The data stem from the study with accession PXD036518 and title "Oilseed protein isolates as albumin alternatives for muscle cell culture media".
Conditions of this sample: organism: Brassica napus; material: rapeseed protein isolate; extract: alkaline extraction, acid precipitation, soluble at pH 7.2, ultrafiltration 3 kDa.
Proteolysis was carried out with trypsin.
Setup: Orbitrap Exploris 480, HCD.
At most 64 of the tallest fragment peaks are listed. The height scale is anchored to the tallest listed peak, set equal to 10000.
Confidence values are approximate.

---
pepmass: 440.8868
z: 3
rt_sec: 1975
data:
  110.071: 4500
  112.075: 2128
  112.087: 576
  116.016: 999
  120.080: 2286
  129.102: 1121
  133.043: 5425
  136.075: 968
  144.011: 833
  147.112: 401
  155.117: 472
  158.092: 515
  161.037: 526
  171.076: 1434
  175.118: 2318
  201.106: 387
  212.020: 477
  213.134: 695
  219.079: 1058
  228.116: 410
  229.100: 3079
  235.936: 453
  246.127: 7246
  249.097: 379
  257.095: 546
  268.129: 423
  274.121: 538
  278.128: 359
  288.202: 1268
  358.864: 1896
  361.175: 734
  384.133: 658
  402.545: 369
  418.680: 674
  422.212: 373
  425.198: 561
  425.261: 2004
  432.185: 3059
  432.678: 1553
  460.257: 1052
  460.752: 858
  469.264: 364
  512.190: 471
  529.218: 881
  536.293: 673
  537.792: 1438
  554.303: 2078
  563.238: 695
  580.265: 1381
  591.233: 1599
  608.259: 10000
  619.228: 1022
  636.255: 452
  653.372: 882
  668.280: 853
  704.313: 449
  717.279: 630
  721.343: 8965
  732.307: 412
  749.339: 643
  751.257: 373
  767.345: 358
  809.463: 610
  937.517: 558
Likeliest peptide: DMHQK(fo)VEHIR
Reliability: 0.45
Runners-up: DMHQK(fo)VEHLR (prob. 0.45)
The I/L forms fit the peaks equally well.
Measured neutral mass: 1319.639 Da
Annotation, taking the likeliest candidate: 110.071: immonium H; 112.087: immonium R-NH3; 158.092: y1-NH3; 175.118: y1; 213.134: y3^2; 219.079: a2; 288.202: y2; 358.864: y8^3; 384.133: b3; 402.545: y9^3; 422.212: internal HQK(fo); 425.261: y3; 460.257: y7-H2O^2; 460.752: y7-NH3^2; 469.264: y7^2; 512.190: b4; 536.293: y4-H2O; 537.792: y8^2; 554.303: y4; 653.372: y5; 668.280: b5; 749.339: b6-H2O; 767.345: b6; 809.463: y6; 937.517: y7